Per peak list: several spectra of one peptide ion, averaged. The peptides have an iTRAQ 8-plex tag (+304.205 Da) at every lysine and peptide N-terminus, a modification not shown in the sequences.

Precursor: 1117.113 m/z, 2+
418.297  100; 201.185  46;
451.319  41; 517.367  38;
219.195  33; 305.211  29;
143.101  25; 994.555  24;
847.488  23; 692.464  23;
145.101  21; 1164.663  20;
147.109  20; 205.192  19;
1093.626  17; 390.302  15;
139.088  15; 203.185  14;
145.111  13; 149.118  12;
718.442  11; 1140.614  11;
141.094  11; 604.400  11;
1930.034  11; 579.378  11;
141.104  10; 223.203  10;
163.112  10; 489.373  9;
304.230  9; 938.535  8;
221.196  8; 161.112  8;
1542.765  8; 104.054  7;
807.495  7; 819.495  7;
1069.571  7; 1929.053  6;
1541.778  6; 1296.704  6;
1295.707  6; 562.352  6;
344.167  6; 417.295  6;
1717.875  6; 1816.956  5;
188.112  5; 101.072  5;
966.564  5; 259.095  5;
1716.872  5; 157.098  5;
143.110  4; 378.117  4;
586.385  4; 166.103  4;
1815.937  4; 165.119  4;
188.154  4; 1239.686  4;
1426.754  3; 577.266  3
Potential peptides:
1. LVSNEFVAMMDLQK (0.99)
Chemical formula: C85[13C]14H165N23[15N]2O28S2; Bonds covered: 13 of 13; Protein's organism: Escherichia coli; Order not fixed by the main ion series: none
What each peak is:
101.072 → immonium Q
104.054 → immonium M
305.211 → tag ion
378.117 → int MMD
390.302 → a1
418.297 → b1
451.319 → y1
489.373 → a2
517.367 → b2
562.352 → y2-NH3
579.378 → y2
586.385 → b3-H2O
604.400 → b3
692.464 → y3
718.442 → b4
807.495 → y4
819.495 → a5
847.488 → b5
938.535 → y5
966.564 → a6
994.555 → b6
1069.571 → y6
1093.626 → b7
1140.614 → y7
1164.663 → b8
1239.686 → y8
1295.707 → b9
1296.704 → b9 M+1
1426.754 → b10
1541.778 → b11
1542.765 → b11 M+1
1716.872 → y12
1717.875 → y12 M+1
1815.937 → y13
1816.956 → y13 M+1

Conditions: Origin (species): Escherichia coli. Precursor fragmentation: HCD.